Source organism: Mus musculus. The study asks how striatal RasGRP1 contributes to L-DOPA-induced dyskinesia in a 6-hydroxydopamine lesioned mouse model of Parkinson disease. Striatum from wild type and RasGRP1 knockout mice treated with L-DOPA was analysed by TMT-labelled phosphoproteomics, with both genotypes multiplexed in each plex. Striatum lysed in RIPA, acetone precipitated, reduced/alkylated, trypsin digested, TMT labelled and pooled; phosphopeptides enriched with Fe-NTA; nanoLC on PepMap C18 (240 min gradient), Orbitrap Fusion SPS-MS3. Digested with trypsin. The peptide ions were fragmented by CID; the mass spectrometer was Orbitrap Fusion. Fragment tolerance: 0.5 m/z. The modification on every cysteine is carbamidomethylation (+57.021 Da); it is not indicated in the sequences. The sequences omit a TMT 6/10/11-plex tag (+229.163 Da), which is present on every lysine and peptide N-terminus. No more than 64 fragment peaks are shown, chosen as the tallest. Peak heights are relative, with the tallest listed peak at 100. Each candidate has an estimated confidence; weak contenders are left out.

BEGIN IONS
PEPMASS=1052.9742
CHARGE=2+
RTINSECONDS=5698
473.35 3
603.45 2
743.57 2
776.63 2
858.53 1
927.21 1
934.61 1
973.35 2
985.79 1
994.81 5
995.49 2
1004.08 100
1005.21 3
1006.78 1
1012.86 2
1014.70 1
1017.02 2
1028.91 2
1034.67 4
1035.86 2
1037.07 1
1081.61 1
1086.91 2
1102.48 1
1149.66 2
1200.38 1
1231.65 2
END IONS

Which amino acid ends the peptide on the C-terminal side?
That is lysine (K).

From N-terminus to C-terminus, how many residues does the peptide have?
The peptide has 14 residues.

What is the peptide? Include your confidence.
EMLAS[Phospho]DDEEESSPK - 99%

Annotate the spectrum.
473.35: y_2
743.57: b_5-H3PO4
776.63: y_5
858.53: b_6-H3PO4
973.35: b_7-H3PO4
1004.08: precursor-H3PO4++
1034.67: y_7
1035.86: y_7 iso1
1231.65: b_9-H3PO4

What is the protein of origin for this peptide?
Nexilin (Nexn, Q7TPW1), residues 12 to 25.